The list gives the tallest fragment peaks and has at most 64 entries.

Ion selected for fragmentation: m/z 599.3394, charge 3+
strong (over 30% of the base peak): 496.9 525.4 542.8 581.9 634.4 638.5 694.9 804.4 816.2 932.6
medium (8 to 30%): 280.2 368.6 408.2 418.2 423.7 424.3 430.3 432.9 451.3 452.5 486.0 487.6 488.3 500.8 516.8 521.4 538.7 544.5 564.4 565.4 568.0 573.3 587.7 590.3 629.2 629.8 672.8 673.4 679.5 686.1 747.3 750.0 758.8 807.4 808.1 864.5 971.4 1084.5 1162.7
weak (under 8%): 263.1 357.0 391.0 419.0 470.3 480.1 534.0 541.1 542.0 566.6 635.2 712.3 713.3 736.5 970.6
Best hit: (+304.21)-LFNGQQGIIIQNF
How sure: 99%
Other candidates: none
Modifications: a TMTpro tag on the N-terminus | Precursor error: +0.6 ppm | Bond coverage: 12 of 12 | Protein match: Neuronal growth regulator 1 (Negr1, Q80Z24) | Taxon: Mus musculus | Neutral mass: 1794.996 Da | Residues whose order the peaks leave open: none
Fragment ions: {"y2-NH3": 263.1, "y2": 280.2, "y3": 408.2, "b1": 418.2, "b6++": 496.9, "y4": 521.4, "b7++": 525.4, "b2": 565.4, "b2 iso1": 566.6, "b8++": 581.9, "y5": 634.4, "y5 iso1": 635.2, "b9++": 638.5, "b3": 679.5, "b10-H2O++": 686.1, "b10++": 694.9, "b4": 736.5, "y6": 747.3, "b11-H2O++": 750.0, "b11++": 758.8, "y7": 804.4, "b12++": 816.2, "b5": 864.5, "y8": 932.6, "b8": 1162.7}

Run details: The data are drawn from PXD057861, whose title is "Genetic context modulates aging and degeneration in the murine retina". Sample organism: Mus musculus. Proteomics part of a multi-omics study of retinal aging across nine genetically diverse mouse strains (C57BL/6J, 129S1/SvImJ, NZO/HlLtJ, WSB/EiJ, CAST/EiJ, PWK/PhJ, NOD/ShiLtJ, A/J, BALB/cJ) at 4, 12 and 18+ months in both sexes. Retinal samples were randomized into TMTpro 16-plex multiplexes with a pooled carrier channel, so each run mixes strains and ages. The protease used was trypsin. For these measurements the instrument was Orbitrap Eclipse and fragmentation was done by CID. Expect fragment mass errors of up to 0.5 m/z.